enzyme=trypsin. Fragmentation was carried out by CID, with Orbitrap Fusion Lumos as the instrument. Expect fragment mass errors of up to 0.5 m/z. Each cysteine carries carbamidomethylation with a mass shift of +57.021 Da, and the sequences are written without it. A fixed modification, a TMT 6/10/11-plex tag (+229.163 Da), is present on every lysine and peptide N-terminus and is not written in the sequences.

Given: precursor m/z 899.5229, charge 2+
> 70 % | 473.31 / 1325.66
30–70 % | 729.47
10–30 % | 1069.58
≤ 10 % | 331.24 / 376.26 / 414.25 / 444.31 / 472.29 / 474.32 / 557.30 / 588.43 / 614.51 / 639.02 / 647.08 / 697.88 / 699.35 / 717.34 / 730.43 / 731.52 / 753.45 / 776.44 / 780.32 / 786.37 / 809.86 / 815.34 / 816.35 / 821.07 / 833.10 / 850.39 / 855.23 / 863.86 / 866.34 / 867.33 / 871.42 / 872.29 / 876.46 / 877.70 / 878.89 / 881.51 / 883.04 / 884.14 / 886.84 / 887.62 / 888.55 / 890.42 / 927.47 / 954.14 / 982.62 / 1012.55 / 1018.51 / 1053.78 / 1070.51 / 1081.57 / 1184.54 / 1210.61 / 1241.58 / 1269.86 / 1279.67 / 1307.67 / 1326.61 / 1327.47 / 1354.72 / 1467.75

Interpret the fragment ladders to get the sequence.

The precursor is at m/z 899.5229, its charge is 2+, and its neutral mass is 1797.031 Da.

y series, read from the C-terminus, starting from water plus a proton (19.018):
y1 376.26: +357.24 = K(+229.16)
y2 473.31: +97.05 = P
y3 588.43: +115.12 = D
y4 717.34: +128.91 = a gap consistent with E
y5 816.35: +99.01 = V
y7 1012.55: +196.20 = a gap that may be P + V (this step gives no order)
y8 1069.58: +57.03 = G
y10 1241.58: +172.00 = a gap that may be A + T, or D + G (this step gives no order)
Remainder from the last y ion to MH+: 556.46 = unidentified residues

b fragments, read from the N-terminus, starting with one proton (1.007):
b1 331.24: +330.23 = T with the terminal +229.16
b2 444.31: +113.07 = L/I
b3 557.30: +112.99 = L/I
b5 729.47: +172.17 = a gap that may be A + T, or D + G (this step gives no order)
b6 786.37: +56.90 = G
b? 1081.57: +295.20 = unidentified residues
b? 1210.61: +129.04 = a gap consistent with E
b? 1325.66: +115.05 = D
Subtract the last b ion from the whole peptide (MH+, less water): 454.37 = a gap that may be K(+229.16) + P (this step gives no order)

Reading, N- to C-terminus: TLL(172.17 Da)G(196.20 Da)V(129.04 Da)DPK (unresolved stretches are given as masses). Leu and Ile weigh the same, so both are written L.

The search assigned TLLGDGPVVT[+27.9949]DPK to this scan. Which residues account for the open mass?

GD weighs 172.048, for the gap of 172.17.
PV weighs 196.121, for the gap of 196.20.
T[+27.9949] weighs 129.043, for the gap of 129.04.
Its calculated mass is 1797.029 Da, and the precursor gives 1797.031.

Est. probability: 0.90
Assigned peaks:
ion	m/z
b_1	331.24
y_1	376.26
b_2	444.31
y_2	473.31
y_2 13C	474.32
b_3	557.30
y_3	588.43
y_4	717.34
b_5	729.47
b_5 13C	730.43
b_6	786.37
y_5	816.35
prec-H2O++	890.42
y_7	1012.55
y_8	1069.58
y_8 13C	1070.51
b_9	1081.57
b_10	1210.61
y_10	1241.58
b_11-H2O	1307.67
b_11	1325.66
b_11 13C	1326.61